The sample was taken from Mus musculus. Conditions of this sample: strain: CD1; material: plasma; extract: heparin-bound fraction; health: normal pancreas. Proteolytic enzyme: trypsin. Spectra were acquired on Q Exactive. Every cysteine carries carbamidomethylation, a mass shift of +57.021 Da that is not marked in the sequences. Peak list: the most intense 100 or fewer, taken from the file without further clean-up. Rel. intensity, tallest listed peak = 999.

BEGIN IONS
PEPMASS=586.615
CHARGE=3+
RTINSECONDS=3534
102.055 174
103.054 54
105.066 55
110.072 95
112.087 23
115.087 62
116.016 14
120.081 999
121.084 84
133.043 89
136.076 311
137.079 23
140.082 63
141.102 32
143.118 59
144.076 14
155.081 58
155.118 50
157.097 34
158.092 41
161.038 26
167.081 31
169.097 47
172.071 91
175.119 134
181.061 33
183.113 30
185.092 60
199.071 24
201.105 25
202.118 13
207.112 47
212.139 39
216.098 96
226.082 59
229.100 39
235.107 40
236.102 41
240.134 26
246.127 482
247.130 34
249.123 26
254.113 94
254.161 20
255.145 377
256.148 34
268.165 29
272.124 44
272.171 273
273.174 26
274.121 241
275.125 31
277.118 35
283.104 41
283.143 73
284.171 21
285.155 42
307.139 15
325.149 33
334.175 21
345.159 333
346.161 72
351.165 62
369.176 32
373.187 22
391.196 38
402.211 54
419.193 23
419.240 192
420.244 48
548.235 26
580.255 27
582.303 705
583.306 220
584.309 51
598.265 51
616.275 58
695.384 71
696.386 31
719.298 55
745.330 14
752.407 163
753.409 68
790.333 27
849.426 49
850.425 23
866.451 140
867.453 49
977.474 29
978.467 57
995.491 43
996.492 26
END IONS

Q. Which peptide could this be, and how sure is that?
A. CLAPSSFENGIYFPR
Reliability: 99%

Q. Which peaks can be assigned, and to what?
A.
m/z 175.119: y1+ +R
m/z 272.171: y2+ +P
m/z 419.240: y3+ +F
m/z 582.303: y4+ +Y
m/z 695.384: y5+ +I
m/z 752.407: y6+ +G
m/z 866.451: y7+ +N
m/z 995.491: y8+ +E
m/z 274.121: b2+ +CL
m/z 345.159: b3+ +A
m/z 616.275: b6+ +PSS
m/z 158.092: y1-NH3+
m/z 254.161: y2-H2O+
m/z 255.145: y2-NH3+
m/z 402.211: y3-NH3+
m/z 283.143: y4-NH3++
m/z 849.426: y7-NH3+
m/z 977.474: y8-H2O+
m/z 978.467: y8-NH3+
m/z 598.265: b6-H2O+
m/z 745.330: b7-H2O+
m/z 133.043: a1+
m/z 246.127: a2+
m/z 141.102: int(AP-CO)
m/z 144.076: int(NG-CO)
m/z 157.097: int(PS-CO)
m/z 167.081: int(PS-H2O)
m/z 169.097: int(AP)
m/z 172.071: int(NG)
m/z 185.092: int(PS)
m/z 207.112: int(SF-CO)
m/z 235.107: int(SF)
m/z 249.123: int(FE-CO)
m/z 254.113: int(PSS-H2O)
m/z 272.124: int(PSS)
m/z 277.118: int(FE)
m/z 285.155: int(NGI)
m/z 334.175: int(GIY)
m/z 419.193: int(PSSF)
m/z 548.235: int(PSSFE)
m/z 102.055: immonium E
m/z 112.087: immonium R-NH3
m/z 120.081: immonium F
m/z 136.076: immonium Y
m/z 121.084: immonium F M+1
m/z 137.079: immonium Y M+1
m/z 247.130: a2+ M+1
m/z 256.148: y2-NH3+ M+1
m/z 273.174: y2+ M+1
m/z 275.125: b2+ M+1
m/z 346.161: b3+ M+1
m/z 420.244: y3+ M+1
m/z 583.306: y4+ M+1
m/z 584.309: y4+ M+2
m/z 696.386: y5+ M+1
m/z 753.409: y6+ M+1
m/z 850.425: y7-NH3+ M+1
m/z 867.453: y7+ M+1
m/z 996.492: y8+ M+1

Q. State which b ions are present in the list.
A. b2, b3 and b6.

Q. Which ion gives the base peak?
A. It is immonium F at m/z 120.081: the immonium ion of phenylalanine.

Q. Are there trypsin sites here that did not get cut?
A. No missed sites.

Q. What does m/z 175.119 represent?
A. m/z 175.119 is due to y1+, that is, the last residue (R), charge 1+.